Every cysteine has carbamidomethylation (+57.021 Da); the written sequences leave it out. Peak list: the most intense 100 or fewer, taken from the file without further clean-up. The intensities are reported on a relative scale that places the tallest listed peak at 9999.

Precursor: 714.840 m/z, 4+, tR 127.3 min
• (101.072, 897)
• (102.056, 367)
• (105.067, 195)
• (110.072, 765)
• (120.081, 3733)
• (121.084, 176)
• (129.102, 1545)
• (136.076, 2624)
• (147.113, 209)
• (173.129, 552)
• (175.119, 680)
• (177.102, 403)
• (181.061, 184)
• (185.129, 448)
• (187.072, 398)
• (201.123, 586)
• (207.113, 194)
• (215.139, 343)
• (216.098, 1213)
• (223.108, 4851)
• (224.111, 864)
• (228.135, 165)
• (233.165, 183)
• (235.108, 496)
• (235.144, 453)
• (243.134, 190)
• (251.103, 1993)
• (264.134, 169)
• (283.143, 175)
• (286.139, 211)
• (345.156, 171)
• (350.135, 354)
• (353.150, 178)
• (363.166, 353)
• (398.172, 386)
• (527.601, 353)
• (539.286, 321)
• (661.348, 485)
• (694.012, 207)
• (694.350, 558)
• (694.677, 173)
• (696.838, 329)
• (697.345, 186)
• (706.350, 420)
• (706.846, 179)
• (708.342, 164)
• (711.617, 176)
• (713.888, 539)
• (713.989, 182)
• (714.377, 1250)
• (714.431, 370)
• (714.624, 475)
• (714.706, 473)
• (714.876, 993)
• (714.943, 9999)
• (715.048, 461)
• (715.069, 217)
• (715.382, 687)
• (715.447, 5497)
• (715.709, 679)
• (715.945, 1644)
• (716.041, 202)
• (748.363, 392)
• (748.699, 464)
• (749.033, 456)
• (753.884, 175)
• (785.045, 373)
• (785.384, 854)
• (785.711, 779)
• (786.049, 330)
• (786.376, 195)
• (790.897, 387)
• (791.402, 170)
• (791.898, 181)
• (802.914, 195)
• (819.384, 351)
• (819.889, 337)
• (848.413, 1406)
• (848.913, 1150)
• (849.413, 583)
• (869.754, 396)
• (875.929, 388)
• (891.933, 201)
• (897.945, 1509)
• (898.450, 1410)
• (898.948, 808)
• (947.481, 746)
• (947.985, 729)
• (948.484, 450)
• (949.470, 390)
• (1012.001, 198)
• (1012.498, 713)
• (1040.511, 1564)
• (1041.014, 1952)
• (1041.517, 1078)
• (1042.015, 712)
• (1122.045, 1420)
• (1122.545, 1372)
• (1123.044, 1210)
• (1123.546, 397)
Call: SYFSQYGEVVDCVIMKDKTTNQSR at M+1 (prob. 90%)
Mods: only the fixed ones
Formula: C122H191N33O42S2
Bond coverage: 14 of 23
Source protein: DAZ-associated protein 1 (DAZAP1, Q96EP5)
Location: 28-51
Taxon: Homo sapiens
Measured neutral mass: 2855.331 Da (M+1 peak)
Annotation:
m/z 101.072: imm(Q)
m/z 102.056: imm(E)
m/z 120.081: imm(F)
m/z 121.084: imm(F) M+1
m/z 136.076: imm(Y)
m/z 175.119: y1
m/z 187.072: internal GE
m/z 207.113: internal FS-28
m/z 216.098: internal SQ
m/z 223.108: a2
m/z 224.111: a2 M+1
m/z 235.108: internal FS
m/z 251.103: b2
m/z 286.139: internal GEV
m/z 345.156: internal FSQ-18
m/z 350.135: internal YGE
m/z 363.166: internal FSQ
m/z 398.172: b3
m/z 527.601: y13^3+
m/z 539.286: y9^2+
m/z 661.348: y11^2+
m/z 694.012: y18^3+
m/z 694.350: y18^3+ M+1
m/z 706.350: y6
m/z 748.363: y19^3+
m/z 748.699: y19^3+ M+1
m/z 749.033: y19^3+ M+2
m/z 790.897: y13^2+
m/z 791.402: y13^2+ M+1
m/z 791.898: y13^2+ M+2
m/z 848.413: y14^2+
m/z 848.913: y14^2+ M+1
m/z 849.413: y14^2+ M+2
m/z 897.945: y15^2+
m/z 898.450: y15^2+ M+1
m/z 898.948: y15^2+ M+2
m/z 947.481: y16^2+
m/z 947.985: y16^2+ M+1
m/z 948.484: y16^2+ M+2
m/z 949.470: y8
m/z 1012.001: y17^2+
m/z 1012.498: y17^2+ M+1
m/z 1040.511: y18^2+
m/z 1041.014: y18^2+ M+1
m/z 1041.517: y18^2+ M+2
m/z 1042.015: y18^2+ M+3
m/z 1122.045: y19^2+
m/z 1122.545: y19^2+ M+1
m/z 1123.044: y19^2+ M+2
m/z 1123.546: y19^2+ M+3

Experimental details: The biological source of the sample is Homo sapiens. The study develops serial RNA interactome capture (serIC), repeated oligo-dT purification of UV-crosslinked poly(A) RNA-protein complexes, and applies it to nuclei of proliferating K562 cells to define the nuclear RNA-binding proteome. UV-crosslinked samples are compared with non-crosslinked controls across several replicate experiments. Whole proteomes of nuclear and cytoplasmic fractions are also measured for protein abundance. Recorded for this sample: strain: K562; material: nuclear fraction; extract: total protein; method: nanoLC-MS/MS Q Exactive Plus, data-dependent. The protein sample was treated with trypsin for digestion. Spectra were acquired by HCD fragmentation.